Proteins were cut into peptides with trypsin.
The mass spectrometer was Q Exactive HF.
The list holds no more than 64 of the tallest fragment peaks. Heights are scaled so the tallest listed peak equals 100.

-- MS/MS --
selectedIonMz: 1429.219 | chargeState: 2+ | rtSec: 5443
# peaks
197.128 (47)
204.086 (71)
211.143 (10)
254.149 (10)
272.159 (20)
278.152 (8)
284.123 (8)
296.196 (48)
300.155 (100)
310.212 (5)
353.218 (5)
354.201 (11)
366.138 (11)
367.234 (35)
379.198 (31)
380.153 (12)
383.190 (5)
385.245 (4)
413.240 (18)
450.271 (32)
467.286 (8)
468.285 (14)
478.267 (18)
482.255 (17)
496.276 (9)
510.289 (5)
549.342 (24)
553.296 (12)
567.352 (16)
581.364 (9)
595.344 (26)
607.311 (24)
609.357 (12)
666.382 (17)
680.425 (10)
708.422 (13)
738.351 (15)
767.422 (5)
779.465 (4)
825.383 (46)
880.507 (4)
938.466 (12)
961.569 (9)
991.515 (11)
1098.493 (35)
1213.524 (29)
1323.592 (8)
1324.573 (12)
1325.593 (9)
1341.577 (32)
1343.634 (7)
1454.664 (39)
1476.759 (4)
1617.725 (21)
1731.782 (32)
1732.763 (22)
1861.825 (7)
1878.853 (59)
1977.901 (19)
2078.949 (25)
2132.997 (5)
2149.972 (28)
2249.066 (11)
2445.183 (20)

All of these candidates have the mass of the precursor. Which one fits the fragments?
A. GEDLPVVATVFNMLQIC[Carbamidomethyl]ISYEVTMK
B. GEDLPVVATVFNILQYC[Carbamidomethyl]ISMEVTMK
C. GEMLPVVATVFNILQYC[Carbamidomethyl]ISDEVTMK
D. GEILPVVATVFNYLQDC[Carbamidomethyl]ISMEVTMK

Choose D, GEILPVVATVFNYLQDC[Carbamidomethyl]ISMEVTMK.

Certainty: 99%
Peak annotations:
197.128  PV internal
211.143  LP internal
272.159  a3+
278.152  y2+
296.196  PVV internal
300.155  b3+
310.212  LPV internal
367.234  PVVA internal
379.198  y3+
385.245  a4+
413.240  b4+
478.267  y4+
510.289  b5+
567.352  PVVATV internal
581.364  a6+
607.311  y5+
609.357  b6+
708.422  b7+
738.351  y6+
779.465  b8+
825.383  y7+
880.507  b9+
938.466  y8+
961.569  b10-H2O+
1098.493  y9+
1213.524  y10+
1341.577  y11+
1454.664  y12+
1617.725  y13+
1731.782  y14+
1861.825  y15-NH3+
1878.853  y15+
1977.901  y16+
2078.949  y17+
2149.972  y18+
2249.066  y19+
2445.183  y21+